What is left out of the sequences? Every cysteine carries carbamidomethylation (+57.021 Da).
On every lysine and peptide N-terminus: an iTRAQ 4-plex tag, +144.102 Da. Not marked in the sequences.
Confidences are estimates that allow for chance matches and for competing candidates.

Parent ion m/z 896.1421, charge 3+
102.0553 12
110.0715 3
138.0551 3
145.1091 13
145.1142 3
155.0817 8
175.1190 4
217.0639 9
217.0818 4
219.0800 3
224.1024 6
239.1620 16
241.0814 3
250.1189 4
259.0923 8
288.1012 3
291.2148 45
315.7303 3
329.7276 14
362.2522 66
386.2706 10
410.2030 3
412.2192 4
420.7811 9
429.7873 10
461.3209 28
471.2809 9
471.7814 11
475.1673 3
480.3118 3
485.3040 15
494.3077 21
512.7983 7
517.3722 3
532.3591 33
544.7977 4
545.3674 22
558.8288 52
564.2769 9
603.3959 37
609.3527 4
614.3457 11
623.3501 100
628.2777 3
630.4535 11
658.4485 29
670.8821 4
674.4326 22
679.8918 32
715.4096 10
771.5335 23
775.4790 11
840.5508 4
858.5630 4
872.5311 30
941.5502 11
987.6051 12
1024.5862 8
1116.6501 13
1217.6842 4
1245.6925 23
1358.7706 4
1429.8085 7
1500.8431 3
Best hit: KGAILSEEELAAM[+15.9949]S[+79.9663]PTAAAVAK (0.99)
Elemental formula: C105[13C]9H197N27[15N]3O39PS | Error: +0.7 ppm | Precursor neutral mass: 2685.404 Da | Order taken from the database: K1-A3, M13-S14
Marked peaks:
* 623.3501 = b_9²⁺
* 362.2522 = y_2
* 558.8288 = b_8²⁺
* 291.2148 = y_1
* 603.3959 = y_5
* 532.3591 = y_4
* 679.8918 = b_10²⁺
* 872.5311 = y_8
* 658.4485 = b_4
* 461.3209 = y_3
* 771.5335 = b_5
* 1245.6925 = b_9
* 545.3674 = b_3
* 674.4326 = y_6
* 494.3077 = b_7²⁺
* 485.3040 = b_7-H2O²⁺
* 329.7276 = b_4²⁺
* 1116.6501 = b_8
* 145.1091 = cleaved tag
* 102.0553 = immonium E
* 987.6051 = b_7
* 614.3457 = b_9-H2O²⁺
* 941.5502 = y_9-H3PO4
* 630.4535 = a_4
* 775.4790 = y_7
* 386.2706 = b_5²⁺
* 429.7873 = b_6²⁺
* 715.4096 = b_11²⁺
* 471.2809 = y_9-H3PO4²⁺
* 420.7811 = b_6-H2O²⁺
* 259.0923 = int. EE
* 1429.8085 = b_11
* 1358.7706 = b_10
* 217.0818 = int. SE
* 840.5508 = b_6-H2O
* 412.2192 = int. PTAAA
* 858.5630 = b_6
* 670.8821 = b_10-H2O²⁺
* 544.7977 = y_10-H3PO4²⁺
* 241.0814 = int. EE-H2O
* 1500.8431 = b_12
* 517.3722 = a_3
* 219.0800 = int. AM[+15.9949]
* 475.1673 = int. SEEE

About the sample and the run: Sample organism: Mus musculus. Recorded for this sample: material: primary astrocytes; extract: singly phosphorylated peptides; fraction: 2. Protein cleavage by trypsin. Acquisition was done on Q Exactive.